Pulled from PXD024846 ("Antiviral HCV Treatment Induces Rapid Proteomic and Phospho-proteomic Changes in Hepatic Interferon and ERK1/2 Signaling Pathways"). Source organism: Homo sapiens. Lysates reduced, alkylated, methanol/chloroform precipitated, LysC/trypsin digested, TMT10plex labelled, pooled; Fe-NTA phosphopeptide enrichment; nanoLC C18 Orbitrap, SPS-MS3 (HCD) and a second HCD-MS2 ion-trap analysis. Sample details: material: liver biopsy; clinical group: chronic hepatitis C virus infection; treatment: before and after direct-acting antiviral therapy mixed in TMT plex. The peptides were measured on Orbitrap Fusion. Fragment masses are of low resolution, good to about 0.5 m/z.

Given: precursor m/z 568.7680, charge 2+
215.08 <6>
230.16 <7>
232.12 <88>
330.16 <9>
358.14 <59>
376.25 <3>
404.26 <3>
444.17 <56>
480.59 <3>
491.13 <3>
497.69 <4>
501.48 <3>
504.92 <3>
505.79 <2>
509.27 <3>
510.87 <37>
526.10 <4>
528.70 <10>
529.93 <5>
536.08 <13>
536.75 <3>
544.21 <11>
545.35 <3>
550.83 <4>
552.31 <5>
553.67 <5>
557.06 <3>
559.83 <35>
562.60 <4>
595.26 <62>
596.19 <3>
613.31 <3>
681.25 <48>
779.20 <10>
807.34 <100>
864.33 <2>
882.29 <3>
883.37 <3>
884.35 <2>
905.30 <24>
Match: [TMT6plex]-QPAS[Phospho]PDGR (confidence 99%)
Modifications: a TMT 6/10/11-plex tag on the N-terminus and phosphorylation on S4
Theoretical neutral mass: 1135.5226 Da
Share of listed intensity explained: 78%
Backbone bonds with an ion: 4 of 7
Protein's organism: Homo sapiens
Stretches of unproven order: P2-A3, P5-D6, G7-R8
Fragment annotation: 215.08: y2-17; 232.12: y2; 330.16: a1; 358.14: b1; 444.17: y4; 509.27: b3-17; 526.10: b3; 559.83: parent-18(2+); 595.26: b4-98; 596.19: b4-98 isotope; 681.25: y7-98; 779.20: y7; 807.34: b6-98; 864.33: b7-98; 905.30: b6